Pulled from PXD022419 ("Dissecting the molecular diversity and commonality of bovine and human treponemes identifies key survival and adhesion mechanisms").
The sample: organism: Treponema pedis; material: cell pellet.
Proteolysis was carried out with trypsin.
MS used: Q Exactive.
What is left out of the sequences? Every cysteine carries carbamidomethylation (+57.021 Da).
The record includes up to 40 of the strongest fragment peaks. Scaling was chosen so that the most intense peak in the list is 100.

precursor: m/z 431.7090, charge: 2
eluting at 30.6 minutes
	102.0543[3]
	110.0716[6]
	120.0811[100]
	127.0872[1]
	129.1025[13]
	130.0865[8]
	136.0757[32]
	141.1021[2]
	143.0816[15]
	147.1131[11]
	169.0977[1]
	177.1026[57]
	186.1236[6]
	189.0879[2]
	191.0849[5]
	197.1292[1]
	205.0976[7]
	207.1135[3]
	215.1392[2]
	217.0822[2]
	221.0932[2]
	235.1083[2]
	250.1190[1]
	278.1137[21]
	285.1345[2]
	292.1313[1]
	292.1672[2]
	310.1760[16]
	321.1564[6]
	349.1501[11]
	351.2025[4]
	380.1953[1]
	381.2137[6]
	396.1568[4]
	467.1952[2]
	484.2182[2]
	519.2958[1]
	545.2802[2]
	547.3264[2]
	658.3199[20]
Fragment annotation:
147.1131 → y1
310.1760 → y2
381.2137 → y3
658.3199 → y6
205.0976 → b2
129.1025 → y1-H2O
130.0865 → y1-NH3
292.1672 → y2-H2O
177.1026 → a2
207.1135 → int(YA-CO)
221.0932 → int(GY)
235.1083 → int(YA)
278.1137 → int(GGY)
292.1313 → int(GYA)
349.1501 → int(GGYA)
120.0811 → imm. F
136.0757 → imm. Y
Candidate peptides:
1. GFGGYAYK (fairly confident, 95%)
Modified residues: none | Explained intensity: 81% | Cleavages seen: 4 of 7 | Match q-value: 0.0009 | From protein: Lipoprotein (TPE_0614, S5ZSP2) | Order not shown by the fragments: G1-F2, G3-Y5